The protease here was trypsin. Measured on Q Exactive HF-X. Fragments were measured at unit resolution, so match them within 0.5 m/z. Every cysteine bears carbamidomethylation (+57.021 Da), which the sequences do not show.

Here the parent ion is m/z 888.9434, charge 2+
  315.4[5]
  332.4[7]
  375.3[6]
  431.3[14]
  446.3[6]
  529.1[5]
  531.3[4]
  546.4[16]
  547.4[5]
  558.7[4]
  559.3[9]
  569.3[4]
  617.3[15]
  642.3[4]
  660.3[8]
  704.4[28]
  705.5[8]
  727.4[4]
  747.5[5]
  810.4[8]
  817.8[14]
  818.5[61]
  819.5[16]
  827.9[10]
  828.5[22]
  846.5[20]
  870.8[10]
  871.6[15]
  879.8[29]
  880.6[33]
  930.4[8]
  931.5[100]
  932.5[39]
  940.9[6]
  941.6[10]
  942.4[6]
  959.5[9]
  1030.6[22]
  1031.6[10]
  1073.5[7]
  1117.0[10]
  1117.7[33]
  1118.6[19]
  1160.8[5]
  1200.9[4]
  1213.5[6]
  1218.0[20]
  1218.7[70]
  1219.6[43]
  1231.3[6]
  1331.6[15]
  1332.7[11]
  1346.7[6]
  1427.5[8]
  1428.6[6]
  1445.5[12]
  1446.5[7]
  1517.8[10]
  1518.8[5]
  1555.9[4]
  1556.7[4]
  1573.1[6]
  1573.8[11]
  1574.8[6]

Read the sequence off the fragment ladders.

The 2+ precursor ion, m/z 888.9434, has neutral mass 1775.872 Da.

Reading from the C-terminal end, the y series starts at water plus a proton (19.018):
y(n) 332.4: +313.4 = residues left unassigned
y(n) 431.3: +98.9 = V
y(n) 546.4: +115.1 = D
y(n) 617.3: +70.9 = A
y(n) 704.4: +87.1 = S
y(n) 818.5: +114.1 = N
y(n) 931.5: +113.0 = L/I
y(n) 1030.6: +99.1 = V
y(n) 1117.7: +87.1 = S
y(n) 1218.7: +101.0 = T
y(n) 1331.6: +112.9 = L/I
y(n) 1517.8: +186.2 = a gap consistent with W, or A + D, or E + G, or S + V
End of the y ladder to MH+: 259.1 = a gap consistent with C(+57.02) + V, or K/Q + M

b ions read from the N-terminal end; the starting point is a proton (1.007):
b(n) 375.3: +374.3 = residues left unassigned
b(n) 446.3: +71.0 = A
b(n) 559.3: +113.0 = L/I
b(n) 660.3: +101.0 = T
b(n) 747.5: +87.2 = S
b(n) 846.5: +99.0 = V
b(n) 959.5: +113.0 = L/I
b(n) 1073.5: +114.0 = N
b(n) 1160.8: +87.3 = S
b(n) 1346.7: +185.9 = a gap consistent with W, or A + D, or E + G, or S + V
b(n) 1445.5: +98.8 = V
b(n) 1573.8: +128.3 = K/Q
Whole peptide (MH+, less water) minus the last b ion: 185.1 = a gap consistent with A + N, or G + K/Q

Across the two ladders, b 375.3 to the complement of y 1517.8: 115.2 = D

Putting the steps together: {259.1}DALTSVLNSADV(K/Q){185.1}. This is not a full sequence. Mass does not tell L from I, so L stands for either.

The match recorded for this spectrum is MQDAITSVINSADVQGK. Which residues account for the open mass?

The gap of 259.1 is MQ, calculated 259.099.
The gap of 185.1 is GK, calculated 185.116.
Peptide mass: 1775.872 Da (calculated).

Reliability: firm, 99%
Peak annotations: 931.5 y9, 1218.7 y12, 818.5 y8, 1219.6 y12 iso1, 932.5 y9 iso1, 1117.7 y11, 879.8 precursor-18^2, 704.4 y7, 1030.6 y10, 828.5 b8-18, 846.5 b8, 1118.6 y11 iso1, 546.4 y5, 819.5 y8 iso1, 1331.6 y13, 617.3 y6, 431.3 y4, 1445.5 b14, 1573.8 b15, 1332.7 y13 iso1, 941.6 b9-18, 1031.6 y10 iso1, 1517.8 y15, 959.5 b9, 559.3 b5, 660.3 b6, 705.5 y7 iso1, 1073.5 b10, 1446.5 b14 iso1, 332.4 y3, 446.3 b4, 1346.7 b13, 375.3 b3, 1574.8 b15 iso1, 1213.5 b12-18, 547.4 y5 iso1, 1518.8 y15 iso1, 1160.8 b11, 747.5 b7, 642.3 b6-18, 531.3 a5, 1555.9 b15-18